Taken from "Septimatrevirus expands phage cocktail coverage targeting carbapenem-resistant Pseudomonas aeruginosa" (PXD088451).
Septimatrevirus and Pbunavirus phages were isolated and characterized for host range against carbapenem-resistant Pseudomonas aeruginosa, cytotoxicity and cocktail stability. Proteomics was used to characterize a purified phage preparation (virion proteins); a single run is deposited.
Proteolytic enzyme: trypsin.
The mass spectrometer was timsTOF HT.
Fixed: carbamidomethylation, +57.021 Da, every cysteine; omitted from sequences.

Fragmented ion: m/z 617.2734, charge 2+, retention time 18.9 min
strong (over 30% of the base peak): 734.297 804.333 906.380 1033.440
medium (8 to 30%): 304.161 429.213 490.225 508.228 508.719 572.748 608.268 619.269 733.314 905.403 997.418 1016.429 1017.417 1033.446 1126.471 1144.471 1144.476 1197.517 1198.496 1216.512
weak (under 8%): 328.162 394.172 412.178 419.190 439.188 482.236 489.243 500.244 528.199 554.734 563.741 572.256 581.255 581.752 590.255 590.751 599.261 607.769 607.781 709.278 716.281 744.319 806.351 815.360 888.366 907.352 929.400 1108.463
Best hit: AQQTADEAN[Deamidated]ER [90%]
PTMs: deamidation on N9; Molecular formula: C47H76N16O23; Monoisotopic mass: 1232.5269 Da; Intensity explained: 41%; Backbone bonds with an ion: 8 of 10; Order not fixed by the main ion series: E10-R11
Peaks accounted for:
906.380	y8
734.297	y6
619.269	y5
1017.417	y9-NH3
608.268	p-H2O(2+)
508.719	y9-H2O(2+)
572.748	y10-H2O(2+)
1016.429	y9-H2O
490.225	y4
429.213	b4
304.161	y2
1144.476	y10-H2O
328.162	b3
419.190	y3
482.236	b5-H2O
500.244	b5
581.752	y10(2+)
412.178	b4-NH3
394.172	y7-H2O(2+)
815.360	b8
716.281	y6-H2O
744.319	b7
888.366	y8-H2O